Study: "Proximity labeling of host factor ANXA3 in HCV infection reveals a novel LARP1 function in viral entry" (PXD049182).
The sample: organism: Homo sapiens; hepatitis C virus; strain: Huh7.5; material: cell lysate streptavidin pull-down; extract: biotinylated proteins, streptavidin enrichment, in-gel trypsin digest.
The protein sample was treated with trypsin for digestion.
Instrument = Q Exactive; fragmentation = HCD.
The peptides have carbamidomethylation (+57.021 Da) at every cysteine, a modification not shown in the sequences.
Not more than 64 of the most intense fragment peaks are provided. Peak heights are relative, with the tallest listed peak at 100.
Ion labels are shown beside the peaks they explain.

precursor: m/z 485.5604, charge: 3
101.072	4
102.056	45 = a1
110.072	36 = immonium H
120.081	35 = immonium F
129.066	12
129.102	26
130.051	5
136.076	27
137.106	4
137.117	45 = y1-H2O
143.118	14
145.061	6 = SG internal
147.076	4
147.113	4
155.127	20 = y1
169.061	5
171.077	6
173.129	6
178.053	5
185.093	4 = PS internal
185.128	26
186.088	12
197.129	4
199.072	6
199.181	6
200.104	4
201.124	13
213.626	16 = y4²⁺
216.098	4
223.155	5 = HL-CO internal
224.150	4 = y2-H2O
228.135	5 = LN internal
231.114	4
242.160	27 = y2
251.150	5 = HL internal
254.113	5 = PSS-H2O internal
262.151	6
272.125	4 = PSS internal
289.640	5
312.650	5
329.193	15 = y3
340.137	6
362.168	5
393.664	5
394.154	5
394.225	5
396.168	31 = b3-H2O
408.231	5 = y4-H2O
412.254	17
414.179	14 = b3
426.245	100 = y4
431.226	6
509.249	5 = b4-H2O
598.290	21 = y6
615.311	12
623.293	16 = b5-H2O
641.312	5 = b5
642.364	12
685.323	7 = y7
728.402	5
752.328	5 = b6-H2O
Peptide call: EFHLNESGDPSSK[Label:13C(6)15N(2)]
Match confidence: 99%
Lower-ranked matches: -
Modifications: a heavy SILAC label on K13; Calculated mass: 1453.6565 Da; Bond coverage: 8 of 12; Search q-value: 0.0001; Measured neutral mass: 1453.659 Da; Order not fixed by the main ion series: E1-H3, L4-N5, G8-D9